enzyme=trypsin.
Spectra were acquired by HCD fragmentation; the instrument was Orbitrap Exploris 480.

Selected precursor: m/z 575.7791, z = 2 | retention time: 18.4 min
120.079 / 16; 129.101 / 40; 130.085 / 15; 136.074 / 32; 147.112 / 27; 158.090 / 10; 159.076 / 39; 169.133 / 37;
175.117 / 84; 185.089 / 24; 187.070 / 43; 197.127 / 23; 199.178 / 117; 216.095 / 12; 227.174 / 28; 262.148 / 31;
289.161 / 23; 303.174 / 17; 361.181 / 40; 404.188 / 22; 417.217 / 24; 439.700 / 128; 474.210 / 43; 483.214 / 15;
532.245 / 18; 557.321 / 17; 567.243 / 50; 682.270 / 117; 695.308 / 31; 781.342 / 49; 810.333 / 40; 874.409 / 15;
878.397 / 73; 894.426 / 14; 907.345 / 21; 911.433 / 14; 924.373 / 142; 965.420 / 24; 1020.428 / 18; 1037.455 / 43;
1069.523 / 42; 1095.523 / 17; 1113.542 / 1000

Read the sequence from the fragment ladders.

Precursor: m/z 575.7791; charge: 2+; neutral mass: 1149.544 Da.

The y-ion series, read from the C-terminus, with a start of 19.018 (water plus a proton):
y1 175.117: +156.099 = R
y2 303.174: +128.057 = Q
y3 417.217: +114.043 = N
y4 532.245: +115.028 = D
y5 695.308: +163.063 = Y
y6 810.333: +115.025 = D
y7 924.373: +114.040 = N
y8 1037.455: +113.082 = L/I
Delta mass, final y ion to intact peptide (MH+): 113.10 = L/I

It matches ILNDYDNQR, which is 1149.541 Da by calculation. The ladders do not distinguish L from I.

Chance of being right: 99%
Explained peaks:
924.373 → y7
199.178 → a2
175.117 → y1
1037.455 → y8
810.333 → y6
136.074 → imm(Y)
695.308 → y5
227.174 → b2
417.217 → y3
907.345 → y7-NH3
532.245 → y4
1020.428 → y8-NH3
303.174 → y2
158.090 → y1-NH3